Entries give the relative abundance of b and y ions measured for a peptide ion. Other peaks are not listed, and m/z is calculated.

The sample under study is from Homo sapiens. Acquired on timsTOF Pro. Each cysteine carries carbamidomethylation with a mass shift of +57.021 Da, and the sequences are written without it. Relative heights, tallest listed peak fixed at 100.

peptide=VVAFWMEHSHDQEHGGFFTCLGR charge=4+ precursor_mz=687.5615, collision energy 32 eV
1165.995|90 y19²⁺ / 1151.542|93 y10 / 1072.955|49 y18²⁺ / 1014.483|67 y9 / 1007.435|92 y17²⁺ /
957.461|23 y8 / 942.913|100 y16²⁺ / 900.440|66 y7 / 874.384|78 y15²⁺ / 867.378|55 b14²⁺ /
830.868|63 y14²⁺ / 753.371|66 y6 / 734.369|20 b6 / 704.825|72 y12²⁺ / 606.303|28 y5 /
505.255|69 y4

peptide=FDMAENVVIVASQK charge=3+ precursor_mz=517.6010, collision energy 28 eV
807.334|37 b7 / 744.461|100 y7 / 645.393|44 y6 / 532.309|66 y5 / 433.241|83 y4 /
394.143|57 b3 / 362.203|48 y3

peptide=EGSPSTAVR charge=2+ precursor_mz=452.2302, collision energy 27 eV
774.410|39 y8 / 717.389|100 y7 / 630.357|70 y6 / 533.304|84 y5 / 446.272|53 y4 /
345.224|82 y3 / 274.187|8 y2

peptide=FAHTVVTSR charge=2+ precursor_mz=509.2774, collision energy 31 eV
870.479|16 y8 / 799.442|26 y7 / 662.383|100 y6 / 561.336|86 y5 / 556.288|32 b5 /
462.267|24 y4 / 363.199|19 y3 / 356.172|31 b3 / 262.151|32 y2

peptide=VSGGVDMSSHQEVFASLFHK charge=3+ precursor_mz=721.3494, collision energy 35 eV
1214.511|20 b12 / 1077.573|8 y9 / 1031.986|100 y19²⁺ / 988.470|63 y18²⁺ / 959.959|24 y17²⁺ /
948.530|22 y8 / 931.449|25 y16²⁺ / 881.914|47 y15²⁺ / 849.462|12 y7 / 824.401|25 y14²⁺ /
758.881|27 y13²⁺ / 715.365|7 y12²⁺ / 702.393|31 y6 / 671.849|30 y11²⁺ / 657.293|34 b13²⁺ /
631.356|39 y5 / 515.246|23 b6 / 431.240|28 y3 / 400.219|24 b5 / 301.151|11 b4

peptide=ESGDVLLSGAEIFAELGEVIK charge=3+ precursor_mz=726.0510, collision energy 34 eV
1058.500|27 b11 / 1005.562|48 y9 / 858.493|51 y8 / 788.435|34 y15²⁺ / 787.456|48 y7 /
714.367|32 b7 / 503.284|100 y9²⁺ / 488.199|46 b5

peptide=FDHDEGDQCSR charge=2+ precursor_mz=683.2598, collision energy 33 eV
966.358|62 y8 / 944.338|63 b8 / 851.331|65 y7 / 722.289|74 y6 / 665.267|66 y5 /
644.231|100 b5 / 515.188|99 b4 / 400.162|72 b3 / 262.151|83 y2

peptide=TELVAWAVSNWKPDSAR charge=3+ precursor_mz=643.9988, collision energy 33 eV
1257.626|31 b11 / 1230.623|27 y11 / 1159.585|17 y10 / 1060.517|45 y9 / 973.485|31 y8 /
859.442|34 y7 / 850.449|25 y15²⁺ / 793.907|56 y14²⁺ / 744.373|37 y13²⁺ / 708.855|84 y12²⁺ /
700.366|35 b6 / 673.363|42 y6 / 615.815|46 y11²⁺ / 580.296|51 y10²⁺ / 545.268|58 y5 /
530.762|100 y9²⁺ / 514.287|81 b5 / 344.182|50 b3 / 333.188|37 y3